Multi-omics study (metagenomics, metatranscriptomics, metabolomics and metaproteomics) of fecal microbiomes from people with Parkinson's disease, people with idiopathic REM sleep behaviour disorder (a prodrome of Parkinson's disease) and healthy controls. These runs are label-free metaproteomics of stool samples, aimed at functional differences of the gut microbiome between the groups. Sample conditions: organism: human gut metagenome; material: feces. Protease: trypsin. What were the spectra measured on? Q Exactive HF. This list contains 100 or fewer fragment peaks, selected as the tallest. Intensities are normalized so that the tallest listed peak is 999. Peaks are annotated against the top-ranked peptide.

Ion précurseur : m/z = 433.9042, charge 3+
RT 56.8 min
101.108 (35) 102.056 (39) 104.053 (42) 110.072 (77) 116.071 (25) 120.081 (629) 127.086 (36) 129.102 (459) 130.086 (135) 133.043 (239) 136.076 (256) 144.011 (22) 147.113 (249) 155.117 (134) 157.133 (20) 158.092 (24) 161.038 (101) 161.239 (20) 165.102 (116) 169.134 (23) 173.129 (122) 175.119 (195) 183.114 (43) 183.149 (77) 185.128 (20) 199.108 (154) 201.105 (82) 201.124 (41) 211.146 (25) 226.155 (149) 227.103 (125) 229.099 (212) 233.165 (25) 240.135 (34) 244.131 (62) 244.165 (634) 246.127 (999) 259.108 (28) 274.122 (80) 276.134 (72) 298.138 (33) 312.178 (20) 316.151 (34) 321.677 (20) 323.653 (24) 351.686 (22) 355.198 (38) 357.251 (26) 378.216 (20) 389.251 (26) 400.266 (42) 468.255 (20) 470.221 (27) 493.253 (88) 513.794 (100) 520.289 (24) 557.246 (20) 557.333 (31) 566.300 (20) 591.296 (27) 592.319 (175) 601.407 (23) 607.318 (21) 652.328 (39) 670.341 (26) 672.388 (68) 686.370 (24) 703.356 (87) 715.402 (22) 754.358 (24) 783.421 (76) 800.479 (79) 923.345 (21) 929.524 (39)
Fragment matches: [(101.108, "immonium K"), (102.056, "immonium E"), (129.102, "y1-H2O"), (130.086, "y1-NH3"), (133.043, "a1"), (147.113, "y1"), (226.155, "y2-H2O"), (244.165, "y2"), (246.127, "a2"), (274.122, "b2"), (298.138, "int(DSL-H2O)"), (316.151, "int(DSL)"), (355.198, "int(PEK)"), (357.251, "y3"), (470.221, "int(PEKD)"), (513.794, "y9²⁺"), (670.341, "int(PEKDSL)"), (672.388, "y6"), (800.479, "y7"), (929.524, "y8")]
Best candidate: C(cam)LPEKDSLLPK - 99%
Modifications: carbamidomethylation on C1
Formula: C57H98N14O18S
Matched intensity: 48%
Cleavages seen: 7 of 10
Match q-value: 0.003